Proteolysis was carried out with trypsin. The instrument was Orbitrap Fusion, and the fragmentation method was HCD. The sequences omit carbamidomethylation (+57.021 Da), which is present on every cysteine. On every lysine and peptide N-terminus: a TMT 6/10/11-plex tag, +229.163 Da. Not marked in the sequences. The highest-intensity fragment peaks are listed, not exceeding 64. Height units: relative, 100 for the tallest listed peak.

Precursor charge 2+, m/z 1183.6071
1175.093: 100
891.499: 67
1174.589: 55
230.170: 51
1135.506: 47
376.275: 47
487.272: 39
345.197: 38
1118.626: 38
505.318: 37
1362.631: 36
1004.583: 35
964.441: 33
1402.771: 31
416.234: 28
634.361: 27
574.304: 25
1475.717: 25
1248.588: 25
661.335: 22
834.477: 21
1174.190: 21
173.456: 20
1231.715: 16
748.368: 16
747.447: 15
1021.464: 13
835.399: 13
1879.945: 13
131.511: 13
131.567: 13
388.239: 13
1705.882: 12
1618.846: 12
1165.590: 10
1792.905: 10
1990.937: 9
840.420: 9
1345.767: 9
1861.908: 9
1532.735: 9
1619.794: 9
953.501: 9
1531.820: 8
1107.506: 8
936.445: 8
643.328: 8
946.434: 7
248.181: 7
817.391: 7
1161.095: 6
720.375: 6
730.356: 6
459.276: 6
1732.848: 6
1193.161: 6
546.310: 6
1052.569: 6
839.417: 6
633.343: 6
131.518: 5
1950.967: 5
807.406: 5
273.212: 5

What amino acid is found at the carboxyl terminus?
Lysine, written K.

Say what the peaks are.
1175.093 precursor-NH3++ | 891.499 y6 | 230.170 cleaved tag | 1135.506 b10 | 376.275 y1 | 487.272 b3 | 345.197 b1 | 1118.626 y8 | 505.318 y2 | 1362.631 b12 | 1004.583 y7 | 964.441 b8 | 1402.771 y11 | 416.234 b2 | 634.361 y3 | 574.304 b4 | 1475.717 b13 | 1248.588 b11 | 661.335 b5 | 834.477 y5 | 1231.715 y9 | 748.368 b6 | 747.447 y4 | 1021.464 b9 | 835.399 b7 | 1879.945 y16 | 388.239 a2 | 1705.882 y14 | 1618.846 y13 | 1792.905 y15 | 1990.937 b18 | 1861.908 b17 | 1532.735 b14 | 1531.820 y12 | 1107.506 a10 | 936.445 a8 | 643.328 b5-H2O | 946.434 b8-H2O | 817.391 b7-H2O | 720.375 a6 | 730.356 b6-H2O | 459.276 a3 | 1732.848 b16 | 546.310 a4 | 633.343 a5 | 1950.967 y17 | 807.406 a7

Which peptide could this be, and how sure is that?
DAASSSSEGNLNLGSLEEK
Chance of being right: 0.99

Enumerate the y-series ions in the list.
y1, y2, y3, y4, y5, y6, y7, y8, y9, y11, y12, y13, y14, y15, y16 and y17.